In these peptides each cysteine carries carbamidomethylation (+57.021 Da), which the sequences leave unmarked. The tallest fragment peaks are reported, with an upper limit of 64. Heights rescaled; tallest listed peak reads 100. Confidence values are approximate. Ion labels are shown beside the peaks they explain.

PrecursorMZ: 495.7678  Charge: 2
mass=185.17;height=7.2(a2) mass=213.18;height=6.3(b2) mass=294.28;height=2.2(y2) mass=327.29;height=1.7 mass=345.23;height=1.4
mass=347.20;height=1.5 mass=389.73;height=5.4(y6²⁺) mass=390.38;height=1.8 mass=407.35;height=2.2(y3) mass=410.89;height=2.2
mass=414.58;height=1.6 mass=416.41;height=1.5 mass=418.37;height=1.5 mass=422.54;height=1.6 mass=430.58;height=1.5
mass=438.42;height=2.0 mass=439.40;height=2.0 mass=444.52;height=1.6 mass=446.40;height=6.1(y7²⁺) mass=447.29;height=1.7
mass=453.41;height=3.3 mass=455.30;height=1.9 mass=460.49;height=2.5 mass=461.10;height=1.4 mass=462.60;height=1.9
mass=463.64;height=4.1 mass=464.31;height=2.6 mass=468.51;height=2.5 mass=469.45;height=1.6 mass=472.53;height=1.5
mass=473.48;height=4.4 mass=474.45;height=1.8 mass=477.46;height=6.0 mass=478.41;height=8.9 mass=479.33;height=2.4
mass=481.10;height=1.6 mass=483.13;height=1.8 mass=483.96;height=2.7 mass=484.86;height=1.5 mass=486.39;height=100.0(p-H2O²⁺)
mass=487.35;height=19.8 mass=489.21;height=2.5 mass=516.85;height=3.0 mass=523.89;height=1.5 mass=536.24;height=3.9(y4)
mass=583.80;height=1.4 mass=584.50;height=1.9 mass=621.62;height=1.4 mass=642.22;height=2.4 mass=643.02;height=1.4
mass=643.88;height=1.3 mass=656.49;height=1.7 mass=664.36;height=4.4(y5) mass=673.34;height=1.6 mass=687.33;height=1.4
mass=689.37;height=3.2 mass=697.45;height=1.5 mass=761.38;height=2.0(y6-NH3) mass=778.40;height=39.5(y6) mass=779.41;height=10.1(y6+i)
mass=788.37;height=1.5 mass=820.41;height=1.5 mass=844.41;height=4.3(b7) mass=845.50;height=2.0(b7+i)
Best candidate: VINQEIM(+15.99)K - confident, 99%
Formula: C42H75N11O14S
Calculated monoisotopic mass: 989.5216 Da
Mass error: -0.5 ppm
Measured neutral mass: 989.521 Da

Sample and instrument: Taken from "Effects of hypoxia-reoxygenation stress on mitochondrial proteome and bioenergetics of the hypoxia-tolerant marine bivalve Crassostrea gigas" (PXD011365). The biological source of the sample is Magallana gigas. Enzyme used for proteolysis: trypsin. Fragments were measured at unit resolution, so match them within 0.5 m/z.